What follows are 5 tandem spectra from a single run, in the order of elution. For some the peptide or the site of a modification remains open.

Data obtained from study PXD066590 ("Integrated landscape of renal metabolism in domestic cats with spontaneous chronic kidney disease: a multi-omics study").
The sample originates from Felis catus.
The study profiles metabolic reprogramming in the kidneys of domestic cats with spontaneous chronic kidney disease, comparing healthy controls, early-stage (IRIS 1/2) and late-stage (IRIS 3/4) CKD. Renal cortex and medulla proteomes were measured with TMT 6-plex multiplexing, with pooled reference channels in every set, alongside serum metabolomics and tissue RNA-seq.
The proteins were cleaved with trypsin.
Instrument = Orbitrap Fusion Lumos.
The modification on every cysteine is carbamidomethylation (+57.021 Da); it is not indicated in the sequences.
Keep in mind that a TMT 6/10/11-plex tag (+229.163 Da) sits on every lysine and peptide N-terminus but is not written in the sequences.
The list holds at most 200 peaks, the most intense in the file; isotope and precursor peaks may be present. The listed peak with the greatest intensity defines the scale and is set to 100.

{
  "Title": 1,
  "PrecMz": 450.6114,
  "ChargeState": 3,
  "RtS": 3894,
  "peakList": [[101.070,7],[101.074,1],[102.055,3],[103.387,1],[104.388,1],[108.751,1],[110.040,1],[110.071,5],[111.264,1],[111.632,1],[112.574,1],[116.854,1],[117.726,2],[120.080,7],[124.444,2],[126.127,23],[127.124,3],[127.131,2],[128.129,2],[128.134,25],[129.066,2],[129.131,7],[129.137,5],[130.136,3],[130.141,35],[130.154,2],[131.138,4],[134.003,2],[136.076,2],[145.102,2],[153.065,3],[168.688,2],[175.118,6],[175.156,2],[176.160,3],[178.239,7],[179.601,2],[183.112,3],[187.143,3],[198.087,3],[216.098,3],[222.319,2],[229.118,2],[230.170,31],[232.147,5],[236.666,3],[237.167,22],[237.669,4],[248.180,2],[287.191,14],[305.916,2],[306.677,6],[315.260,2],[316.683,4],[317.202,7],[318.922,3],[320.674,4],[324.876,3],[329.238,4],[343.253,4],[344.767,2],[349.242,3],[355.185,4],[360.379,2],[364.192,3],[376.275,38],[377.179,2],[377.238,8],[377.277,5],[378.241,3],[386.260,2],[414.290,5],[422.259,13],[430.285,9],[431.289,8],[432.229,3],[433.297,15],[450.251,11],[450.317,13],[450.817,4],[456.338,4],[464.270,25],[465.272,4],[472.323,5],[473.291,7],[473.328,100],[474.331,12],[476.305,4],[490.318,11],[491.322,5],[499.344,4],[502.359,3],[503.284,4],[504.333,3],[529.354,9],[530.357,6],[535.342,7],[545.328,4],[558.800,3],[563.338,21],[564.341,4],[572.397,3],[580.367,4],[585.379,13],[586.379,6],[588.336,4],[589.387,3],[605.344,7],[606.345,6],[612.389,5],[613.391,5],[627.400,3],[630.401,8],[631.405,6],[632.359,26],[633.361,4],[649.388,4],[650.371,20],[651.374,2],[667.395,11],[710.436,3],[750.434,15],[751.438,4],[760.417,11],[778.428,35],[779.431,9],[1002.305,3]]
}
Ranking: unidentified

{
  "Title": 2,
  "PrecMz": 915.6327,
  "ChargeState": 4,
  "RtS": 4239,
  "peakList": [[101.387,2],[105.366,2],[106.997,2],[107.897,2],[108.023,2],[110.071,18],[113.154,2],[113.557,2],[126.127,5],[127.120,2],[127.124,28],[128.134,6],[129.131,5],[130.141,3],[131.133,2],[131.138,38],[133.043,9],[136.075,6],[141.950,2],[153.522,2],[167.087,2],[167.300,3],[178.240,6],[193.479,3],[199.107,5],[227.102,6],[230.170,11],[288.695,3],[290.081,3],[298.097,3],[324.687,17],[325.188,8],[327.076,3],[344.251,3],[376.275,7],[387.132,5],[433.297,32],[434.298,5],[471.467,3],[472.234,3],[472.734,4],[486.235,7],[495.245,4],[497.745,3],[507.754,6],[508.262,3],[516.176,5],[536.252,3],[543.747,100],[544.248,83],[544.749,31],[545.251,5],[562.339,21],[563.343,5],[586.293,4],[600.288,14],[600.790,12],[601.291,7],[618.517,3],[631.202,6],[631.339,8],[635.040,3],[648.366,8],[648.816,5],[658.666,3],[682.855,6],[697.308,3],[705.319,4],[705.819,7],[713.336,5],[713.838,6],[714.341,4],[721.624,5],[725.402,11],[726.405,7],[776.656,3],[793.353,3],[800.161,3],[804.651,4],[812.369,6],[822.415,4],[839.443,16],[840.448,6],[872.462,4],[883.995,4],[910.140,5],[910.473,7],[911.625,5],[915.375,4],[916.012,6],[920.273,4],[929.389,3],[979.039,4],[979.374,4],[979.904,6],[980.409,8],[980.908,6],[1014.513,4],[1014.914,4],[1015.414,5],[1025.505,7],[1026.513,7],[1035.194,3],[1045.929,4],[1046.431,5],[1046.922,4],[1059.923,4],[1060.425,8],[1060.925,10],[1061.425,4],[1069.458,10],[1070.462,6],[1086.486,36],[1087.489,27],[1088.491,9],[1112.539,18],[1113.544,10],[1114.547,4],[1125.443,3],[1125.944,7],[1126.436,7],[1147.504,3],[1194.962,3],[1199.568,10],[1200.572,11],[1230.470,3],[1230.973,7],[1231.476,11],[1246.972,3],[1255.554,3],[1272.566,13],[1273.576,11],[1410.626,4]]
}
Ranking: unassigned
Several fragments fit a peptide of similar m/z: RFDYCDIPECEDECMHCSGENYEGK (4+), giving 376.275 y1, 433.297 y2, 562.339 y3, 648.366 b3, 725.402 y4, 839.443 y5, 1025.505 y7, 1086.486 b6, 1112.539 y8, 1199.568 b7, 1272.566 y9

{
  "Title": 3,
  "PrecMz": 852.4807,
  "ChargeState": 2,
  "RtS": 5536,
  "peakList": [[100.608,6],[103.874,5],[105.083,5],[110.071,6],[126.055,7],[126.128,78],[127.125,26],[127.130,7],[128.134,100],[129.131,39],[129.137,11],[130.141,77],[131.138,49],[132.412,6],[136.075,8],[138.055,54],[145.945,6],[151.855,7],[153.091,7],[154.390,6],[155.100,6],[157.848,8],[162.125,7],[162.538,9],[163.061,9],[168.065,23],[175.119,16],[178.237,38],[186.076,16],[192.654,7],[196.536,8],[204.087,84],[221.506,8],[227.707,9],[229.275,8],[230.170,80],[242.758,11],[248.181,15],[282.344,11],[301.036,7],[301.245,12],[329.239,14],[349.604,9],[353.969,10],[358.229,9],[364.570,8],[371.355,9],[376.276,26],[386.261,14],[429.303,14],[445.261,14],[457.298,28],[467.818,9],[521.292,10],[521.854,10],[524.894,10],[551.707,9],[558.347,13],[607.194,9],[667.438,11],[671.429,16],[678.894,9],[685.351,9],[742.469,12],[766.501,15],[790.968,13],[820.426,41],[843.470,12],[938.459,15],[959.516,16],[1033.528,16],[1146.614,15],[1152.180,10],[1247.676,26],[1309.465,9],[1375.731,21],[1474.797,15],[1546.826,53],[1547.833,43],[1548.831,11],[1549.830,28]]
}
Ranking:
#1 VGAPLVCCEIK: tentative, 60%
Peak annotations: 128.134 tag reporter, 230.170 whole tag, 126.128 tag reporter, 130.141 tag reporter, 131.138 tag reporter, 129.131 tag reporter, 457.298 b3, 1247.676 y8, 376.276 y1, 127.125 tag reporter, 1375.731 y10, 938.459 y5, 766.501 b6, 329.239 b1, 386.261 b2, 429.303 a3, 301.245 a1, 129.137 tag reporter, 667.438 b5, 127.130 tag reporter

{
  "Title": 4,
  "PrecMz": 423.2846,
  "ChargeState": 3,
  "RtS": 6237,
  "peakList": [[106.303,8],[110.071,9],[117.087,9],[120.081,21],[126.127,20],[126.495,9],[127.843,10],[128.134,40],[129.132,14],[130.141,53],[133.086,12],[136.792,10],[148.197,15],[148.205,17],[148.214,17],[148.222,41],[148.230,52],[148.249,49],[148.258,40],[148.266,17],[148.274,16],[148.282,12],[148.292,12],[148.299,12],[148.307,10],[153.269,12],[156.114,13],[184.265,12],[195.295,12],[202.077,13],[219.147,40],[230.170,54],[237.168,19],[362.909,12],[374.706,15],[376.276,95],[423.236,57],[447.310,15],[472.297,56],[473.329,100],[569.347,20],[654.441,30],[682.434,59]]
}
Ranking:
#1 IEPLLPK: fairly confident, 85%
#2 LEPLLPK: doubtful, 10%
These differ only by I and L, which have the same mass.
Peak annotations under the best match: 473.329 y2, 376.276 y1, 682.434 b4, 472.297 b2, 230.170 whole tag, 130.141 tag reporter, 128.134 tag reporter, 654.441 a4, 569.347 b3, 126.127 tag reporter, 237.168 y2++, 129.132 tag reporter

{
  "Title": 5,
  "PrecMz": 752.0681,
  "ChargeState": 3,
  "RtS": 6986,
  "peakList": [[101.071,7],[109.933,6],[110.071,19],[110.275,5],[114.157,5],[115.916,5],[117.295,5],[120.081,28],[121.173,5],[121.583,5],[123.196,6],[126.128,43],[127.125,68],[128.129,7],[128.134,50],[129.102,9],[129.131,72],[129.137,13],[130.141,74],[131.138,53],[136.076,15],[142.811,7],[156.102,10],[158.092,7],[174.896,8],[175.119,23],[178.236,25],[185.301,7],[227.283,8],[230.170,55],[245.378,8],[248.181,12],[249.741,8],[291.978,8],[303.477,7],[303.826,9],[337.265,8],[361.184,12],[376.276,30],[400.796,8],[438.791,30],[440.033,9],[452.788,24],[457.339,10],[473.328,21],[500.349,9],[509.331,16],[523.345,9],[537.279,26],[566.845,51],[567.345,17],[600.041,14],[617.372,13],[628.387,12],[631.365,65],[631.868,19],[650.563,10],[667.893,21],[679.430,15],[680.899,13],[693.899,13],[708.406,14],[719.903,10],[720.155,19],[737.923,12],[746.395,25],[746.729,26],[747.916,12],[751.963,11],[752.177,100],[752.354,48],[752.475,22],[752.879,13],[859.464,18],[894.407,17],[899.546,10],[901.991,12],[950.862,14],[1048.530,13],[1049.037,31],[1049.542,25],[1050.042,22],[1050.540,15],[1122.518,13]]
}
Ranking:
#1 M(ox)KGLIDEVNQDFTNR: confident, 99%
Peak annotations: 130.141 tag reporter, 129.131 tag reporter, 127.125 tag reporter, 631.365 b7++, 230.170 whole tag, 131.138 tag reporter, 566.845 b6++, 128.134 tag reporter, 126.128 tag reporter, 120.081 immonium F, 746.729 precursor-NH3+++ M+1, 537.279 y4, 746.395 precursor-NH3+++, 452.788 b4++, 175.119 y1, 631.868 b7++ M+1, 859.464 b11++, 894.407 y7, 567.345 b6++ M+1, 509.331 b5++, 129.137 tag reporter, 1122.518 y9, 680.899 b8++, 737.923 b9++, 128.129 tag reporter, 101.071 immonium Q, 158.092 y1-NH3